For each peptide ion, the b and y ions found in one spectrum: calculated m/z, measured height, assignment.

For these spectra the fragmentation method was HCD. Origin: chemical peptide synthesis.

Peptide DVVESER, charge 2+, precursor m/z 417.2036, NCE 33
175.119 27.7 y1
215.103 30.2 b2
304.162 1.8 y2
391.194 33.7 y3
520.236 53.8 y4
619.305 100.0 y5

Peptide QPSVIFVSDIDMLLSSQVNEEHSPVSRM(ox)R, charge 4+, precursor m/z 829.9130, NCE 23
175.119 17.6 y1
226.119 10.2 b2
525.303 9.1 b5
624.639 9.7 y16+++
672.372 9.4 b6
679.318 12.7 y11++
706.014 5.7 y18+++
728.852 16.5 y12++
744.356 16.0 y19+++
771.440 21.6 b7
782.051 6.6 y20+++
792.881 12.7 y13++
836.397 47.5 y14++
849.404 9.2 y22+++
858.472 10.4 b8
879.913 100.0 y15++
882.427 14.4 y23+++
931.450 8.1 y24+++
936.455 91.2 y16++
969.144 7.9 y25+++
973.499 17.1 b9
985.500 7.8 y8
992.997 34.5 y17++
1058.517 17.5 y18++
1063.529 13.3 y28+++
1116.031 24.6 y19++
1172.573 6.3 y20++
1201.610 16.5 b11
1332.650 9.0 b12
1445.734 6.6 b13

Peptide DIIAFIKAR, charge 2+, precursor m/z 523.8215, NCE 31
175.119 18.7 y1
229.118 67.3 b2
246.156 9.2 y2
317.705 12.2 y5++
342.202 25.5 b3
353.224 31.9 y6++
374.251 19.5 y3
409.766 65.6 y7++
413.239 13.8 b4
487.335 22.4 y4
634.404 60.0 y5
705.441 100.0 y6
818.525 62.1 y7

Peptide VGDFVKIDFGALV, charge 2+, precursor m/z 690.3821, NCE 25
118.086 4.1 y1
157.097 2.3 b2
231.170 45.0 y2
272.124 6.2 b3
302.207 1.3 y3
359.229 1.4 y4
419.193 8.5 b4
506.297 1.8 y5
511.271 0.6 b9++
518.261 11.6 b5
539.782 7.8 b10++
575.301 30.2 b11++
621.324 1.2 y6
631.843 8.1 b12++
646.356 3.6 b6
734.408 1.0 y7
759.440 4.7 b7
862.503 8.3 y8
874.467 3.9 b8
961.572 4.4 y9
1021.535 6.4 b9
1078.557 10.6 b10
1108.640 2.4 y10
1149.594 100.0 b11
1223.667 1.5 y11
1262.678 8.0 b12
1280.688 2.2 y12

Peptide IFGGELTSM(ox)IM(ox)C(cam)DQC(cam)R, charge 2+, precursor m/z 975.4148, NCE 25
175.119 5.7 y1
335.150 9.1 y2
463.208 20.9 y3
504.245 31.8 b5
578.235 14.0 y4
617.329 24.7 b6
718.377 21.5 b7
723.796 21.2 y11++
738.266 33.4 y5
816.828 16.0 y13++
845.339 100.0 y14++
885.301 65.0 y6
918.873 33.6 y15++
998.385 36.7 y7
1065.529 10.3 b10
1145.421 32.1 y8
1212.564 8.8 b11
1232.453 92.1 y9
1333.500 76.9 y10
1446.584 33.8 y11

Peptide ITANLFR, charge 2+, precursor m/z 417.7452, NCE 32
175.119 19.2 y1
215.139 14.9 b2
322.187 8.1 y2
400.219 3.4 b4
435.271 8.6 y3
513.303 0.3 b5
549.314 23.2 y4
620.352 97.7 y5
721.399 100.0 y6

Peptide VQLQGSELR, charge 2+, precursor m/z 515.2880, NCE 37
175.119 24.0 y1
228.134 67.7 b2
252.642 0.3 y4++
288.203 15.3 y2
341.218 5.7 b3
345.182 1.0 y6++
401.725 0.3 y7++
417.246 3.6 y3
504.278 6.8 y4
561.299 57.1 y5
689.358 39.2 y6
802.442 100.0 y7
930.500 3.7 y8

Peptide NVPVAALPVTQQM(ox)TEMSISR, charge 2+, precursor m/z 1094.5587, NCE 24
214.119 6.4 b2
262.151 5.7 y2
311.171 3.7 b3
410.240 3.9 b4
481.277 9.4 b5
552.314 20.9 b6
665.398 55.9 b7
762.363 15.7 y13++
818.905 4.4 y14++
970.433 4.2 y8
988.003 82.3 y18++
1098.492 4.5 y9
1226.550 6.0 y10
1327.598 10.6 y11
1523.719 100.0 y13
1636.803 11.4 y14
1707.840 6.2 y15
1778.878 4.6 y16

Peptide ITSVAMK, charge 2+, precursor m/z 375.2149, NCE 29
147.113 49.9 y1
215.139 30.1 b2
278.153 58.3 y2
349.190 70.7 y3
448.259 19.9 y4
535.291 100.0 y5

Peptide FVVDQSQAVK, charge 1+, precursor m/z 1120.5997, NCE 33
147.113 19.1 y1
246.181 17.0 y2
247.144 100.0 b2
317.218 41.2 y3
346.213 35.4 b3
445.277 43.6 y4
461.239 34.0 b4
532.309 89.4 y5
589.298 31.4 b5
660.367 56.4 y6
676.330 31.5 b6
775.394 41.4 y7
804.389 11.9 b7

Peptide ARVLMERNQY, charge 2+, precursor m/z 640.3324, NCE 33
182.081 15.8 y1
228.146 43.2 b2
310.140 3.0 y2
327.214 12.4 b3
424.183 7.2 y3
428.745 49.6 b7++
440.298 38.6 b4
485.766 52.2 b8++
549.795 35.3 b9++
571.338 46.5 b5
580.284 39.7 y4
604.814 17.1 y9++
700.381 61.4 b6
709.326 29.5 y5
840.367 67.0 y6
856.482 11.5 b7
953.451 100.0 y7
1052.519 93.7 y8